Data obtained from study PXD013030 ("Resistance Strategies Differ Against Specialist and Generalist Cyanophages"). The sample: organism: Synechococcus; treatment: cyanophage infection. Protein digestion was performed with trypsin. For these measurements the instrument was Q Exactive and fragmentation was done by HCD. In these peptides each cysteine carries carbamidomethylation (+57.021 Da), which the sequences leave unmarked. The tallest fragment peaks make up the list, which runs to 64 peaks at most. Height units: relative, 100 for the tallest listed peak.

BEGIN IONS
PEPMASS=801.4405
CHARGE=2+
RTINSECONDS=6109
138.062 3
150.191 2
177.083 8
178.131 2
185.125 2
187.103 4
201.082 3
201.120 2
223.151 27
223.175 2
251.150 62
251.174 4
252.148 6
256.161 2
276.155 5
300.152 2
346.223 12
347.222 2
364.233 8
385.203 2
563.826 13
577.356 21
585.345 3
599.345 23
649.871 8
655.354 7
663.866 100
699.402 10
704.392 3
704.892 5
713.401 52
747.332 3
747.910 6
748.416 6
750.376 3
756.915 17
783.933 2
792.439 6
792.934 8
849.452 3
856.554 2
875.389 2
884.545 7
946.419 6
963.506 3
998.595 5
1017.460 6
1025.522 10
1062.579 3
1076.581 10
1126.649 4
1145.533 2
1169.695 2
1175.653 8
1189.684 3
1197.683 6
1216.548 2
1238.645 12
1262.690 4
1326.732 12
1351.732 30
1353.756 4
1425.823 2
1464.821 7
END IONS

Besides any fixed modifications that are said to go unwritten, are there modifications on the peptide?
Nope.

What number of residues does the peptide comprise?
15 residues.

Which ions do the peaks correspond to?
251.150 (b2), 276.155 (y3), 346.223 (b3-H2O), 364.233 (b3), 563.826 (b10^2+), 577.356 (b5), 599.345 (b11^2+), 655.354 (b12-NH3^2+), 663.866 (b12^2+), 704.392 (b13-H2O^2+), 704.892 (b13-NH3^2+), 713.401 (b13^2+), 747.910 (b14-H2O^2+), 748.416 (b14-H2O^2+ iso1), 756.915 (b14^2+), 792.439 (precursor-H2O^2+), 792.934 (precursor-NH3^2+), 856.554 (a8), 884.545 (b8), 998.595 (b9), 1025.522 (y10), 1126.649 (b10), 1169.695 (a11), 1197.683 (b11), 1238.645 (y12), 1326.732 (b12), 1351.732 (y13), 1464.821 (y14)

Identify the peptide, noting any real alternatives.
HLLGRPPINQAEVSA
Match probability: 99%

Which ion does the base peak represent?
Identity of m/z 663.866: b12^2+ - the first 12 residues (HLLGRPPINQAE), charge 2+.

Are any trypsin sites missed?
Count: 0.